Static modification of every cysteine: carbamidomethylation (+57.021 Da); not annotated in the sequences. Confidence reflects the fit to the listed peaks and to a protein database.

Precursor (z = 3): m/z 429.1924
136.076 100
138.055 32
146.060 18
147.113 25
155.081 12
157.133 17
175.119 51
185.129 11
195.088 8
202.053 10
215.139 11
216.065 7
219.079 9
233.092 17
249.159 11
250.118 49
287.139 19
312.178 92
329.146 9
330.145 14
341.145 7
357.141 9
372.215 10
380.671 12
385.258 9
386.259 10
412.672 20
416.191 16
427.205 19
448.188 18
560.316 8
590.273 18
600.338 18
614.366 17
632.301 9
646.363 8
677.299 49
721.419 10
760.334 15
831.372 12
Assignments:
ion	m/z
y1	175.119
y2	312.178
y3	427.205
y4	590.273
y5	677.299
y6²⁺	412.672
y7²⁺	448.188
y5-H2O²⁺	330.145
y6-CH4SO	760.334
y6-CH4SO²⁺	380.671
y7-CH4SO	831.372
y7-CH4SO²⁺	416.191
b6-CH4SO	632.301
a2	250.118
internal-LA-CO	157.133
internal-LA	185.129
internal-AM(ox)	219.079
immonium Y	136.076
Proposed peptide: NYLAM(ox)SYDHR, probability 99%
Chemical formula: C55H80N16O18S
Mass error: -0.3 ppm
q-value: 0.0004
Protein: Dihydrolipoyllysine-residue succinyltransferase component of 2-oxoglutarate dehydrogenase complex (sucB, Q1LLP8)
Protein positions: 382-391
Organism: Cupriavidus metallidurans
Order taken from the database: N1-L3

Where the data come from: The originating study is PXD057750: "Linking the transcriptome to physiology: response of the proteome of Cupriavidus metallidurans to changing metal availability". organism=Cupriavidus metallidurans CH34. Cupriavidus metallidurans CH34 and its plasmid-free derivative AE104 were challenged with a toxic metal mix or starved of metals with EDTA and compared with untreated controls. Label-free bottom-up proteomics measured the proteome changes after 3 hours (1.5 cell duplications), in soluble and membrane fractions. The sample: medium: Tris-buffered mineral salt medium with sodium gluconate. The peptides result from digestion with trypsin. Instrument and fragmentation method: Orbitrap Exploris 480, HCD.